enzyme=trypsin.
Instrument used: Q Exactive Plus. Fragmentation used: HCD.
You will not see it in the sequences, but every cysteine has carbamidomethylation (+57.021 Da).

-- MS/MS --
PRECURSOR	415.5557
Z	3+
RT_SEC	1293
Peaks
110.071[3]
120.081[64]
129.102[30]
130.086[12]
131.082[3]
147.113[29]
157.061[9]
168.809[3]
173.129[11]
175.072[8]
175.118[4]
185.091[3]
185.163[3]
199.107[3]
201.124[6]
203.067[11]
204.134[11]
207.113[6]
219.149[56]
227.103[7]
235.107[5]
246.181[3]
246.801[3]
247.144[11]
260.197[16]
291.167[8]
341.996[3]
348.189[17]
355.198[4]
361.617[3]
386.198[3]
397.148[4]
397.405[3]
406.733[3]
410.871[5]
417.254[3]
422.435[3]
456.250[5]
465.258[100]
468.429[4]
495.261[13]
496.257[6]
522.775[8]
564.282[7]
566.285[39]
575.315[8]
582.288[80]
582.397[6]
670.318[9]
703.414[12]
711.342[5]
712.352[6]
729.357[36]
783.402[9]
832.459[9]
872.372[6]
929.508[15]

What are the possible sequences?
ISDPEKWEIK
ID confidence: very high, 99%

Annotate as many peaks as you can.
y1-H2O = 129.102 | y1-NH3 = 130.086 | y1 = 147.113 | a2 = 173.129 | b2 = 201.124 | y2 = 260.197 | int PEK = 355.198 | y7-H2O²⁺ = 456.250 | y7²⁺ = 465.258 | y8²⁺ = 522.775 | y9²⁺ = 566.285 | y4 = 575.315 | int PEKWE = 670.318 | y5 = 703.414 | int PEKWEI = 783.402 | y6 = 832.459 | y7 = 929.508

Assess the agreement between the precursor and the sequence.
Expected m/z 415.5556; deviation +0.3 ppm.

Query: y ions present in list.
y1, y2, y4, y5, y6, y7, y8 and y9.

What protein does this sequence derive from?
ATP-dependent RNA helicase DHX8 (DHX8, Q14562), residues 394 to 403.